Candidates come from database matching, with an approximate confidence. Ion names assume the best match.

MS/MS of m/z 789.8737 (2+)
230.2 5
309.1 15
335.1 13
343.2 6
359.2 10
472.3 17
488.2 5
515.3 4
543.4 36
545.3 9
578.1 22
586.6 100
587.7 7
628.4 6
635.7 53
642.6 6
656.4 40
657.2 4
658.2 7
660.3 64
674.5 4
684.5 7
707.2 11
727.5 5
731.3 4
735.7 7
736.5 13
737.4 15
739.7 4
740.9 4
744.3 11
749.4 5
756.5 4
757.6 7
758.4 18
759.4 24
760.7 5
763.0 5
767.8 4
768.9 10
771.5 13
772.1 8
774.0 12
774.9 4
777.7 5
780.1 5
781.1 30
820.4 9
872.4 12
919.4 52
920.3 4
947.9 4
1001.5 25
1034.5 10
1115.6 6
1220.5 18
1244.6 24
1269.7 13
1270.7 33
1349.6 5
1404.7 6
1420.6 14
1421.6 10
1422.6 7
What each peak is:
| m/z | ion |
|---|---|
| 335.1 | y2 |
| 359.2 | b1 |
| 545.3 | b2 |
| 578.1 | y4 |
| 660.3 | b3 |
| 707.2 | y5 |
| 731.3 | a4 |
| 759.4 | b4 |
| 781.1 | p-H2O^2 |
| 820.4 | y6 |
| 872.4 | b5 |
| 919.4 | y7 |
| 920.3 | y7 iso1 |
| 1001.5 | b6 |
| 1034.5 | y8 |
| 1115.6 | b7 |
| 1220.5 | y9 |
| 1244.6 | b8 |
| 1404.7 | b9 |
Interpretation: (+229.16)-EWDVLENEC(+57.02)R 99%
Modifications: a TMT 6/10/11-plex tag on the N-terminus and carbamidomethylation on C9 | Mass error: -1.2 ppm | Explained intensity: 38% | Cleavages seen: 9 of 9 | Species: Rattus norvegicus

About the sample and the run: The sample was obtained from Rattus norvegicus. Experimental condition: strain: Han Wistar (RjHan:WI); time: 12 weeks on diet; diet: CDAA and CSAA animals mixed in one TMT plex. Peptides were generated by digestion with trypsin. Data were collected with CID fragmentation on Orbitrap Fusion Lumos. Expect fragment mass errors of up to 0.5 m/z.